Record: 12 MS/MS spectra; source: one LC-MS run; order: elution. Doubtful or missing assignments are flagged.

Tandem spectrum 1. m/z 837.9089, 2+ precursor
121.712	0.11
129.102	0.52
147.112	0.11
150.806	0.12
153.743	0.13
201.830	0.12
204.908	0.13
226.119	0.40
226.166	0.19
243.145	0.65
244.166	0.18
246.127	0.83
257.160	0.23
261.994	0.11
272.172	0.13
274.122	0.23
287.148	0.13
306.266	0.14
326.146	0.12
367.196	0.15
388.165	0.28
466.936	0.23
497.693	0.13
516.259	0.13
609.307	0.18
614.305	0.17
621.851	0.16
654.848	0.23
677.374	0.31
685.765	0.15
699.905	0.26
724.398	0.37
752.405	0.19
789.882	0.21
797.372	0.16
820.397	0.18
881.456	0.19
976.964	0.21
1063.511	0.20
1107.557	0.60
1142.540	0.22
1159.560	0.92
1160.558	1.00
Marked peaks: 147.112 (y1 +K), 1159.560 (y11), 274.122 (b2 +C[+57.0215]I), 388.165 (b3 +N), 516.259 (b4 +K), 129.102 (y1-H2O), 257.160 (y2-H2O), 1142.540 (y11-NH3), 246.127 (a2), 1160.558 (y11 13C)
Best match: C[+57.0215]INKPGTALDNSEQK
How sure: 0.90
Close rivals: n/a
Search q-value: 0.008; Neutral mass: 1673.803 Da

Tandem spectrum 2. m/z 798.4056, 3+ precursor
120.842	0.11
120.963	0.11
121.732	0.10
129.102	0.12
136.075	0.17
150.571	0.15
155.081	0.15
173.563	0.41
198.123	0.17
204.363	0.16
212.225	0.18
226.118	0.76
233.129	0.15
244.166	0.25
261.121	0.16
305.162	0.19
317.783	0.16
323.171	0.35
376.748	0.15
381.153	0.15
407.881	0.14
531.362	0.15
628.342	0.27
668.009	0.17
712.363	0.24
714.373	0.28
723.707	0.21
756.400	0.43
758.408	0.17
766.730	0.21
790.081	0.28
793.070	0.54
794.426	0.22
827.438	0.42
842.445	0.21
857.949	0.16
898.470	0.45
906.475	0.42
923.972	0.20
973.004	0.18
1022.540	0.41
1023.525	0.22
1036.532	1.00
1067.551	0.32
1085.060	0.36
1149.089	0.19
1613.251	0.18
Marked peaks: 244.166 (y2 +PK), 628.342 (y7), 756.400 (y9 +GA), 827.438 (y10 +A), 898.470 (y11 +A), 155.081 (b2 +GP), 226.118 (b3 +A), 323.171 (b4 +P), 129.102 (y1-H2O), 305.162 (b4-H2O), 198.123 (a3), 136.075 (Y immonium)
Best match: GPAPHKPGLYGAEGYAAGAGGAQAPK
How sure: 0.90
Close rivals: n/a
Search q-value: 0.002; Neutral mass: 2392.195 Da

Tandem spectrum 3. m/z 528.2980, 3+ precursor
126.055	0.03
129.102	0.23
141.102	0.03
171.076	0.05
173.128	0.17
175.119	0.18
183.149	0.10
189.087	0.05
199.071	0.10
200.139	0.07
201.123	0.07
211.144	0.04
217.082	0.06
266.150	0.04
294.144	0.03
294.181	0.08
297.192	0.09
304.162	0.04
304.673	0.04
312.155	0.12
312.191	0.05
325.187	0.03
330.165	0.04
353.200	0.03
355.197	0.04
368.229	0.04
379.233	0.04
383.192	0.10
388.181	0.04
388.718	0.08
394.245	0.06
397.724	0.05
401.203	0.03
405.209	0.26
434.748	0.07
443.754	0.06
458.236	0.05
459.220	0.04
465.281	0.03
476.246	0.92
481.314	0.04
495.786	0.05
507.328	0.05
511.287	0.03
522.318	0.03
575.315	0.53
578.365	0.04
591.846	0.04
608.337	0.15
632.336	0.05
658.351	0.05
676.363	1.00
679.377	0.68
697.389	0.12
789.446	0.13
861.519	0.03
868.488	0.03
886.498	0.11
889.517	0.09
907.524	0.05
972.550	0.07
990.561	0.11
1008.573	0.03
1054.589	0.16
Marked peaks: 575.315 (y5), 676.363 (y6 +T), 789.446 (y7 +L), 886.498 (y8 +P), 443.754 (y8^2), 697.389 (b7), 907.524 (b9 +PL), 1008.573 (b10 +T), 129.102 (y1-H2O), 658.351 (y6-H2O), 868.488 (y8-H2O), 434.748 (y8-H2O^2), 355.197 (b4-H2O), 679.377 (b7-H2O), 889.517 (b9-H2O), 990.561 (b10-H2O), 173.128 (int. SI-CO), 183.149 (int. IP-CO), 201.123 (int. SI), 211.144 (int. IP), 294.181 (int. PLT-H2O), 312.191 (int. PLT), 325.187 (int. NIP), 401.203 (int. LTEG)
Best match: ASITNIPPLTEGNKK
How sure: 0.90
Close rivals: n/a
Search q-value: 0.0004; Neutral mass: 1581.872 Da

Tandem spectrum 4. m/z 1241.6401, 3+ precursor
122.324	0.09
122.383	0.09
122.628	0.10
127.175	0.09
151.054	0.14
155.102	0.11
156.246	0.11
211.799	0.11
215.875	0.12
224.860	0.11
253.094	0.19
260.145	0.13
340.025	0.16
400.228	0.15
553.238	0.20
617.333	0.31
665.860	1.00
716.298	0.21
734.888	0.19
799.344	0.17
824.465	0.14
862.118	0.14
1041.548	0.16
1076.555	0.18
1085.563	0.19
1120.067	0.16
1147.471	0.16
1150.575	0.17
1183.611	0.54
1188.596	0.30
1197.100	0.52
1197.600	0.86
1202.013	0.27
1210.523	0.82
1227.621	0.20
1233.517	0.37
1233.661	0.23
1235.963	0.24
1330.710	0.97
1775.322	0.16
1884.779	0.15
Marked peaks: 400.228 (y3 +PQR), 824.465 (y7), 1233.661 (y11), 617.333 (y11^2), 1330.710 (y12 +P), 665.860 (y12^2), 1041.548 (b21^2), 1197.100 (b24^2 +SSH), 1120.067 (b23-NH3^2), 1188.596 (b24-NH3^2), 1235.963 (prec-NH3^3), 1197.600 (b24^2 13C)
Best match: HHRPPIPGPSTSTVTATATTASSHPPPSQPEVVPQR
How sure: 0.60
Close rivals: n/a
Neutral mass: 3721.898 Da

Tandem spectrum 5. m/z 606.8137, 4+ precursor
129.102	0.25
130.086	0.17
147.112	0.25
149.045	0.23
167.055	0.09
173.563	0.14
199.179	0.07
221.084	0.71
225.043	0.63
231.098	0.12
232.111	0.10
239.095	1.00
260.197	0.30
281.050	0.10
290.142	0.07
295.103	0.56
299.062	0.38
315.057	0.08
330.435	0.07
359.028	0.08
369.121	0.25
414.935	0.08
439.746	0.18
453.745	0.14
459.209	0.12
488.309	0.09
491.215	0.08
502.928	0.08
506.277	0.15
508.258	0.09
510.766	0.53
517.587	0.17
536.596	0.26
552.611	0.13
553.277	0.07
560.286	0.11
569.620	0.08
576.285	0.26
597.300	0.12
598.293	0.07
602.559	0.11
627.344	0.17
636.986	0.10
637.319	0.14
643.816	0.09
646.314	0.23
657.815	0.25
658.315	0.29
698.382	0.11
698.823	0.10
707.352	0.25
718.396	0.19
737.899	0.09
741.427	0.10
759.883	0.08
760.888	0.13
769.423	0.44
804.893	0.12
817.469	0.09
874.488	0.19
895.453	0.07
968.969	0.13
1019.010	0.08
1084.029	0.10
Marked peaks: 147.112 (y1 +K), 260.197 (y2 +I), 488.309 (y4 +VE), 718.396 (y6 +TE), 817.469 (y7 +V), 874.488 (y8 +G), 506.277 (y9^2 +H), 759.883 (y13^2), 552.611 (y14^3 +H), 627.344 (b5), 698.382 (b6 +A), 769.423 (b7 +A), 453.745 (b8^2 +H), 510.766 (b9^2 +N), 576.285 (b10^2 +M), 657.815 (b11^2 +Y), 707.352 (b12^2 +V), 517.587 (b13^3 +H), 536.596 (b14^3 +G), 569.620 (b15^3 +V), 968.969 (b17^2 +TE), 646.314 (b17^3), 129.102 (y1-H2O), 130.086 (y1-NH3), 895.453 (b16-H2O^2), 199.179 (a2), 741.427 (a7), 602.559 (prec-NH3^4), 231.098 (int. TE), 459.209 (int. TEVE), 658.315 (b11^2 13C)
Best match: IIREDAAHNMYVHGVTEVEIK
How sure: 0.99
Close rivals: n/a
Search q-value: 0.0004; Neutral mass: 2423.226 Da

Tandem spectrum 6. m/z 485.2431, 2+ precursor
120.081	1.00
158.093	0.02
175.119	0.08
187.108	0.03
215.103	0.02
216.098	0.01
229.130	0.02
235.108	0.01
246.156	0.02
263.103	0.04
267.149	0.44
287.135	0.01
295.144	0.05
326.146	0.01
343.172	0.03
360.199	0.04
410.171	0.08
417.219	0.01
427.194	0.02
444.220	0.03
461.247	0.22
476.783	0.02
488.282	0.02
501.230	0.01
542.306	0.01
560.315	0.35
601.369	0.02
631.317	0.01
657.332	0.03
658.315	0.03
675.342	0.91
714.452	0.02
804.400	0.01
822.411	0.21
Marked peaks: 175.119 (y1 +R), 246.156 (y2 +A), 360.199 (y3 +N), 461.247 (y4 +T), 560.315 (y5 +V), 675.342 (y6 +D), 822.411 (y7 +F), 295.144 (b2 +FF), 410.171 (b3 +D), 158.093 (y1-NH3), 229.130 (y2-NH3), 343.172 (y3-NH3), 444.220 (y4-NH3), 542.306 (y5-H2O), 657.332 (y6-H2O), 658.315 (y6-NH3), 804.400 (y7-H2O), 267.149 (a2), 187.108 (int. DV-CO), 215.103 (int. DV), 216.098 (int. TN), 235.108 (int. FD-CO), 263.103 (int. FD), 287.135 (int. TNA), 120.081 (F immonium)
Best match: FFDVTNAR
How sure: 0.99
Close rivals: n/a
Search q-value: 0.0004; Neutral mass: 968.472 Da

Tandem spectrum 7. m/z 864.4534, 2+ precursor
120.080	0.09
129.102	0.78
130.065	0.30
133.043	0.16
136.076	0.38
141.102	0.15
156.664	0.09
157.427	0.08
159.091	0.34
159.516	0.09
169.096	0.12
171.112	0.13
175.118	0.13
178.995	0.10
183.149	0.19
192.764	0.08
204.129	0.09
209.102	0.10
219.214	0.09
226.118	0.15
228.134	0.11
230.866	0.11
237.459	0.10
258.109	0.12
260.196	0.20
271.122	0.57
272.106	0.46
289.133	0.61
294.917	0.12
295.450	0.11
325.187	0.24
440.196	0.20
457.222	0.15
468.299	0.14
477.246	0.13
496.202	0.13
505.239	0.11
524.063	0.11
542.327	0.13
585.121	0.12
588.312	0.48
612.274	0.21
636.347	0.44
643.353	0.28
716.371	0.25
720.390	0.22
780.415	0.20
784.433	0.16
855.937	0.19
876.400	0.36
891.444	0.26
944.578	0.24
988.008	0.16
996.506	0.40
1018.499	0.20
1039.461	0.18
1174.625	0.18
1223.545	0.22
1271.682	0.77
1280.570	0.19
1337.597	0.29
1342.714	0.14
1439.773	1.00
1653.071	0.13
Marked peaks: 260.196 (y2 +LK), 944.578 (y9), 1174.625 (y11 +DD), 1271.682 (y12 +P), 636.347 (y12^2), 1342.714 (y13 +A), 1439.773 (y14 +P), 720.390 (y14^2), 784.433 (y15^2 +K), 289.133 (b2 +C[+57.0215]K), 457.222 (b4 +PA), 129.102 (y1-H2O), 271.122 (b2-H2O), 272.106 (b2-NH3), 440.196 (b4-NH3), 133.043 (a1), 855.937 (prec-NH3^2), 141.102 (int. PA-CO), 169.096 (int. PA), 496.202 (int. PAPDD)
Best match: C[+57.0215]KPAPDDSALTQALLK
How sure: 0.90
Close rivals: n/a
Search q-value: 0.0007; Neutral mass: 1726.892 Da

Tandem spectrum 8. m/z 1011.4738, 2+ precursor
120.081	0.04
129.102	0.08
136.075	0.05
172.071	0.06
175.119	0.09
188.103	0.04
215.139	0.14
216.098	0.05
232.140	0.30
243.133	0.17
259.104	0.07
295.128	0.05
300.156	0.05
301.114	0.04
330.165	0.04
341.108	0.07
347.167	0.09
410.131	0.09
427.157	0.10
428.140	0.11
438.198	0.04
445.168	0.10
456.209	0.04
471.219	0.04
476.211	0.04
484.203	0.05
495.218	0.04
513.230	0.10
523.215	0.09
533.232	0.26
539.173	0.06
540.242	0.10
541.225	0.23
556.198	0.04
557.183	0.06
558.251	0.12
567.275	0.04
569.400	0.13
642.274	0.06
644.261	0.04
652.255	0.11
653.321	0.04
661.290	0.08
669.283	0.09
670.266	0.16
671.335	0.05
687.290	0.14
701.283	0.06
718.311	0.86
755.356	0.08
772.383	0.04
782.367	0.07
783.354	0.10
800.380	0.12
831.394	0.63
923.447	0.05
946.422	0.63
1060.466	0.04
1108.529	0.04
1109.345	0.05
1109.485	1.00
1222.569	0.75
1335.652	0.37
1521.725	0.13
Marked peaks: 175.119 (y1 +R), 232.140 (y2 +G), 347.167 (y3 +D), 476.211 (y4 +E), 533.232 (y5 +G), 661.290 (y6 +Q), 718.311 (y7 +G), 831.394 (y8 +I), 946.422 (y9 +D), 1109.485 (y10 +Y), 1222.569 (y11 +I), 1335.652 (y12 +I), 1521.725 (y14 +GE), 243.133 (b2 +LE), 330.165 (b3 +S), 558.251 (b6 +GNG), 687.290 (b7 +E), 800.380 (b8 +I), 644.261 (y6-NH3), 701.283 (y7-NH3), 484.203 (b5-NH3), 540.242 (b6-H2O), 541.225 (b6-NH3), 669.283 (b7-H2O), 670.266 (b7-NH3), 782.367 (b8-H2O), 783.354 (b8-NH3), 215.139 (a2), 772.383 (a8), 172.071 (int. GN), 259.104 (int. SGN), 300.156 (int. GEI), 301.114 (int. NGE), 136.075 (Y immonium)
Best match: LESGNGEIIYDIGQGEDGR
How sure: 0.99
Close rivals: n/a
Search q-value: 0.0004; Neutral mass: 2020.933 Da

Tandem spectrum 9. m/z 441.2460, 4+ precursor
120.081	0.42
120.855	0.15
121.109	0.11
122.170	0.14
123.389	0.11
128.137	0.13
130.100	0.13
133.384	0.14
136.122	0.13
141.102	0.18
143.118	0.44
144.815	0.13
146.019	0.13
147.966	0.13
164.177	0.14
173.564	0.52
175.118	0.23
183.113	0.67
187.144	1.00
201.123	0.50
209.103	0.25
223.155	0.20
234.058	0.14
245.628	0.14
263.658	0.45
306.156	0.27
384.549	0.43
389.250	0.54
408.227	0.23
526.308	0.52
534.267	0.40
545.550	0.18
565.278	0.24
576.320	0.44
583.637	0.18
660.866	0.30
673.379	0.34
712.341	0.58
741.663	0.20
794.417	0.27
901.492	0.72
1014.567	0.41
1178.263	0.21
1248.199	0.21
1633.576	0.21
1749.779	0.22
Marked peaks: 175.118 (y1 +R), 389.250 (y3 +LT), 526.308 (y4 +H), 263.658 (y4^2), 673.379 (y5 +F), 901.492 (y7 +DI), 1014.567 (y8 +I), 576.320 (y9^2 +H), 384.549 (y9^3), 408.227 (y10^3 +A), 794.417 (b14^2), 201.123 (a2), 306.156 (int. PAH), 534.267 (int. PAHID), 120.081 (F immonium)
Best match: EVTIPAHIDIFHLTR
How sure: 0.99
Close rivals: n/a
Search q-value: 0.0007; Neutral mass: 1760.955 Da

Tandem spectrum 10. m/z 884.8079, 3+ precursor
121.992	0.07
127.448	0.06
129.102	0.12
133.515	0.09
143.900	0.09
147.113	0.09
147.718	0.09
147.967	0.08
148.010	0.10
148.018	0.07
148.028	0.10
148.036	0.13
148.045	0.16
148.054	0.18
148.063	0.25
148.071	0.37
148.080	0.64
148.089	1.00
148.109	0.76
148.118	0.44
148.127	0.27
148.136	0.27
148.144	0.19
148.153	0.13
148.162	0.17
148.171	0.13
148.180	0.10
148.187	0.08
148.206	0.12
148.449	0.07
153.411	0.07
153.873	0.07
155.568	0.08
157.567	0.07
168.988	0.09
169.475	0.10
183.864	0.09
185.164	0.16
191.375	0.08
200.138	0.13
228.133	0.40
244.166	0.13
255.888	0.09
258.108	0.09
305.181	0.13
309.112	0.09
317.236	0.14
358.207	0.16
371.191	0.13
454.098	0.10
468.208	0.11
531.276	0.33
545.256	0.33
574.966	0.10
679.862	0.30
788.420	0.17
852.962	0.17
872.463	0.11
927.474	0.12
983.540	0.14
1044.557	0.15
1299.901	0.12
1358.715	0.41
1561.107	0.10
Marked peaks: 147.113 (y1 +K), 305.181 (y3 +TG), 531.276 (y5 +PE), 788.420 (y7 +KE), 1358.715 (y13), 679.862 (y13^2), 228.133 (b2 +LN), 129.102 (y1-H2O), 927.474 (y18-NH3^2), 200.138 (a2)
Best match: LNLGEAIAQGIVDPSSTVVKEPETGK
How sure: 0.60
Close rivals: n/a
Neutral mass: 2651.402 Da

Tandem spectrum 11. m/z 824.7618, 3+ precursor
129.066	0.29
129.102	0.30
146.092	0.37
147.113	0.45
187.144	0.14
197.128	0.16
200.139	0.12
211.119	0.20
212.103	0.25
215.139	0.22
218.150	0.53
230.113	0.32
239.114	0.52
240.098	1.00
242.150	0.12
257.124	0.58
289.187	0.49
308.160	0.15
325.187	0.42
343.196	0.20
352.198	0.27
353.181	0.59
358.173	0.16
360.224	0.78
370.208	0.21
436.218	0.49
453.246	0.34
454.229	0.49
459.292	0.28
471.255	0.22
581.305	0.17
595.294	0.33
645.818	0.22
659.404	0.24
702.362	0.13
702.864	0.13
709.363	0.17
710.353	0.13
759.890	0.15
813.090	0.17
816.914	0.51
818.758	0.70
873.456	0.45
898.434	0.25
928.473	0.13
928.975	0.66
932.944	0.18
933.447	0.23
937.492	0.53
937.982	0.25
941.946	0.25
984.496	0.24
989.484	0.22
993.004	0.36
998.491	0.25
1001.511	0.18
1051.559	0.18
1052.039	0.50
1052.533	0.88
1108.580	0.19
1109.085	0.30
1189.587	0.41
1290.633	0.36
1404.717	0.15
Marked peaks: 147.113 (y1 +K), 218.150 (y2 +A), 289.187 (y3 +A), 360.224 (y4 +A), 459.292 (y5 +V), 659.404 (y7 +SL), 937.492 (y9 +YD), 1052.533 (y10 +D), 1189.587 (y11 +H), 595.294 (y11^2), 1290.633 (y12 +T), 645.818 (y12^2), 702.362 (y13^2 +L), 816.914 (y15^2 +TQ), 873.456 (y16^2 +L), 1001.511 (y18^2 +QQ), 1052.039 (y19^2 +T), 1108.580 (y20^2 +L), 257.124 (b2 +QQ), 370.208 (b3 +L), 471.255 (b4 +T), 129.102 (y1-H2O), 200.139 (y2-H2O), 343.196 (y4-NH3), 928.473 (y17-H2O^2), 928.975 (y17-NH3^2), 993.004 (y18-NH3^2), 239.114 (b2-H2O), 240.098 (b2-NH3), 352.198 (b3-H2O), 353.181 (b3-NH3), 453.246 (b4-H2O), 454.229 (b4-NH3), 581.305 (b5-H2O), 709.363 (b6-H2O), 710.353 (b6-NH3), 1051.559 (b9-H2O), 898.434 (b15-H2O^2), 941.946 (b16-H2O^2), 998.491 (b17-H2O^2), 818.758 (prec-H2O^3), 187.144 (int. LT-CO), 197.128 (int. LT-H2O), 212.103 (int. TQ-H2O), 215.139 (int. LT), 230.113 (int. TQ), 242.150 (int. QL), 358.173 (int. TQQ), 702.864 (y13^2 13C), 1109.085 (y20^2 13C)
Best match: QQLTQQLTQLTHDYDSLVAAAK
How sure: 0.99
Close rivals: n/a
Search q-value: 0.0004; Neutral mass: 2471.264 Da

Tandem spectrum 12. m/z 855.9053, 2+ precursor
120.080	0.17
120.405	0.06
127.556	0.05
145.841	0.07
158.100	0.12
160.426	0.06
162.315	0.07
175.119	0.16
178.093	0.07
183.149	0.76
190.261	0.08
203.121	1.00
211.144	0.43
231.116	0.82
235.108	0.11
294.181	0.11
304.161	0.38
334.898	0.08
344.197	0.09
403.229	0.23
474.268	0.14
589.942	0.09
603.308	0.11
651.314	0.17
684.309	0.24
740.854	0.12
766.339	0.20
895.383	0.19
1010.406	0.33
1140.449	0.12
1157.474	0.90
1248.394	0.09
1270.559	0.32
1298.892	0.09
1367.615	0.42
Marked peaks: 294.181 (y2 +FK), 651.314 (y5 +DNQ), 766.339 (y6 +D), 895.383 (y7 +E), 1010.406 (y8 +D), 1157.474 (y9 +F), 1270.559 (y10 +I), 1367.615 (y11 +P), 684.309 (y11^2), 740.854 (y12^2 +L), 231.116 (b2 +MV), 344.197 (b3 +L), 1140.449 (y9-NH3), 203.121 (a2), 183.149 (int. LP-CO), 211.144 (int. LP), 120.080 (F immonium)
Best match: MVLPIFDEDDNQFK
How sure: 0.99
Close rivals: n/a
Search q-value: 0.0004; Neutral mass: 1709.796 Da

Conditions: Proteolysis: trypsin. Instrument used: Orbitrap Fusion.